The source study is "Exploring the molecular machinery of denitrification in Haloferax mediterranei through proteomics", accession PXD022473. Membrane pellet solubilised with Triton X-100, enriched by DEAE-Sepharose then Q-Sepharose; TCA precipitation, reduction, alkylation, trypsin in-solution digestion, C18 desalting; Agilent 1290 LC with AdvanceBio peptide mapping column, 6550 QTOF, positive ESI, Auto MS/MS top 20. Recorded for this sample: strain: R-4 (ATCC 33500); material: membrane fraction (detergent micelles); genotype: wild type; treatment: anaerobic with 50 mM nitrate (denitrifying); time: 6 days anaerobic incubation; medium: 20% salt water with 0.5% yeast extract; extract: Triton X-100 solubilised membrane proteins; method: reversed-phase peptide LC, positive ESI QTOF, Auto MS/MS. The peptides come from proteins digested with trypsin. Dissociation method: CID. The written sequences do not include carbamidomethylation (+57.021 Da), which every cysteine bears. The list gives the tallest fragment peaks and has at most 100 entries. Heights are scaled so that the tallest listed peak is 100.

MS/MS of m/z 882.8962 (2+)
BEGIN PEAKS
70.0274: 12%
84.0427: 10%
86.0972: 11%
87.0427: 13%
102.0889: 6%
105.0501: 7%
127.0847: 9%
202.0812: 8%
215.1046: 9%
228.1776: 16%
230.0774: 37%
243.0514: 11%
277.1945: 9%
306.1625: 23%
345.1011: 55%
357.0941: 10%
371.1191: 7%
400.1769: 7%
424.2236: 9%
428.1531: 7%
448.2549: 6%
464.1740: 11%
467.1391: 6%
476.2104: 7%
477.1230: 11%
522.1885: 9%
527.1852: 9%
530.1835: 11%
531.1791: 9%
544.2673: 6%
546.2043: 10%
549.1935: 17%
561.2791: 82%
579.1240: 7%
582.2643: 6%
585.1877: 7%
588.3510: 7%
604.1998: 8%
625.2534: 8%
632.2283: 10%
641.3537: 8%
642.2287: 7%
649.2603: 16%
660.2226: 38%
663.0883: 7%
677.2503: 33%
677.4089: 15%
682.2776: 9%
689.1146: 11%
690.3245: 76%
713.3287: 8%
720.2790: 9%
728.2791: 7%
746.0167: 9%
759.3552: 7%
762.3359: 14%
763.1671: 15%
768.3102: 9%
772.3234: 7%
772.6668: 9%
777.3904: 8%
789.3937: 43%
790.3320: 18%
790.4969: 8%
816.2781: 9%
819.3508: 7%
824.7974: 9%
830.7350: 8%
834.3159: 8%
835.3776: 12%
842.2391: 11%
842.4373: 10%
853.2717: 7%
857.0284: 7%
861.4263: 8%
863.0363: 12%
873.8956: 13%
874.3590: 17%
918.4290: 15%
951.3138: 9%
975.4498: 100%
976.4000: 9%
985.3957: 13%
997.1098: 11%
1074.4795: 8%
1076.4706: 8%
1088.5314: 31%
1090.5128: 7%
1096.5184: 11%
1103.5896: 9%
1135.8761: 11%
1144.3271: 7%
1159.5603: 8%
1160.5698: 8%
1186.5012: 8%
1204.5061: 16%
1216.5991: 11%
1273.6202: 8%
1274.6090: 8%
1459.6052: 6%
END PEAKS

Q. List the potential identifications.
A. NDDFGGALGEVEPSAMR, probability 99%

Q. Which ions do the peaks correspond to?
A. y9 (975.45); y5 (561.28); y6 (690.32); b3 (345.10); y7 (789.39); b7-NH3 (660.22); b2 (230.08); b7 (677.25); y10 (1088.53); y2 (306.16); b8 (790.33); b5 (549.19); b12 (1204.51); y8 (918.43); a8 (762.34); p-H2O(2+) (873.90); immonium L/I (86.10); y12 (1216.60); immonium E-H2O (84.04); b10 (976.40); b5-H2O (531.18); b12-H2O (1186.50); y11 M+1 (1160.57); y11 (1159.56); y13 (1273.62); a2 (202.08); y15-H2O(2+) (759.36); b8-H2O (772.32); b15 (1459.61)

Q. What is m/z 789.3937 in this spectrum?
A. The peak at m/z 789.3937 is the ion y7, which here means the last 7 residues (VEPSAMR), charge 1+.

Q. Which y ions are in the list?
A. y2, y5, y6, y7, y8, y9, y10, y11, y12 and y13.

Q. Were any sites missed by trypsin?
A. No missed cleavages.

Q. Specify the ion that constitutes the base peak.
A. The peak at m/z 975.4498 comes from y9, that is, the last 9 residues (GEVEPSAMR), charge 1+.